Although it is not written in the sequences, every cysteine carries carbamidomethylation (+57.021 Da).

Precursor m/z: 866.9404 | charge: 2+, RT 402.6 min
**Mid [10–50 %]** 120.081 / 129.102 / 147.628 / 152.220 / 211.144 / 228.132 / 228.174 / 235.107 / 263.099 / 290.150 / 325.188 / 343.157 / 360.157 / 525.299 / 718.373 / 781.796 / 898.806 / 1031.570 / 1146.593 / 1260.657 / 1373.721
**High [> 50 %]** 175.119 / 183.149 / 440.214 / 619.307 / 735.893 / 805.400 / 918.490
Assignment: DFPLNDLLSVSELDR (prob. 99%)
Chemical formula: C76H121N19O27 | Monoisotopic mass: 1731.8679 Da | Mass error: -1.0 ppm | Cleavages seen: 11 of 14 | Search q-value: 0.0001 | Observed mass: 1731.866 Da
Ions assigned: 805.40 is y7 | 918.49 is y8 | 440.21 is PLND internal | 735.89 is y13++ | 183.15 is PL-CO internal | 619.31 is y5 | 175.12 is y1 | 1260.66 is y11 | 120.08 is imm F | 1031.57 is y9 | 211.14 is PL internal | 235.11 is a2 | 718.37 is y6 | 325.19 is PLN internal | 1146.59 is y10 | 360.16 is b3 | 1373.72 is y12 | 290.15 is y2 | 263.10 is b2 | 228.13 is LN internal

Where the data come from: Organism of origin: Trichoplax sp. H2. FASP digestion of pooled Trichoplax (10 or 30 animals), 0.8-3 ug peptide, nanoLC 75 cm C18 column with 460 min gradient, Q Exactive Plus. Sample conditions: material: whole animals. Digested with trypsin. Fragmentation: HCD.